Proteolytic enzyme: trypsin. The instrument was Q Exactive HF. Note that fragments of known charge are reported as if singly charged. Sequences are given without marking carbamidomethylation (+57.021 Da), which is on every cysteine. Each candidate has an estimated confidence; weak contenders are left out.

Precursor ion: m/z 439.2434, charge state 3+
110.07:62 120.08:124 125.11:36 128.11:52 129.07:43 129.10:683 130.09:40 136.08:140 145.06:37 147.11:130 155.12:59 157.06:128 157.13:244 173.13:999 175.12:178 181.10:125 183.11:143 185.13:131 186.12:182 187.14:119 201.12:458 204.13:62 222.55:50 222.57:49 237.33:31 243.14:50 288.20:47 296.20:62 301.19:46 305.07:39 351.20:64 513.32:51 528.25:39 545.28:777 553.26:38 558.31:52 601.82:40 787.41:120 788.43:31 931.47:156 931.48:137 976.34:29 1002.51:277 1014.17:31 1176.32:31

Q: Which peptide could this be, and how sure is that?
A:
  LSLAGSGGKPSWR (99%)

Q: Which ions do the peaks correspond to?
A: 129.07: int. AG; 145.06: int. GS; 157.13: int. LA-CO; 173.13: a2+; 175.12: y1+; 183.11: b2-H2O+; 185.13: int. LA; 186.12: int. GK; 201.12: b2+; 243.14: int. GGK; 296.20: b3-H2O+; 528.25: y4-NH3+; 545.28: y4+; 558.31: y11++; 601.82: y12++; 931.48: y9+; 1002.51: y10+

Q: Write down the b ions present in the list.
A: b2.

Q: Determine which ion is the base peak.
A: The peak at m/z 173.13 is the ion a2+, which here means the first 2 residues (LS), charge 1+, minus CO.

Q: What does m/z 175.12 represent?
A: At m/z 175.12 the ion is y1+, which denotes the last residue (R), charge 1+.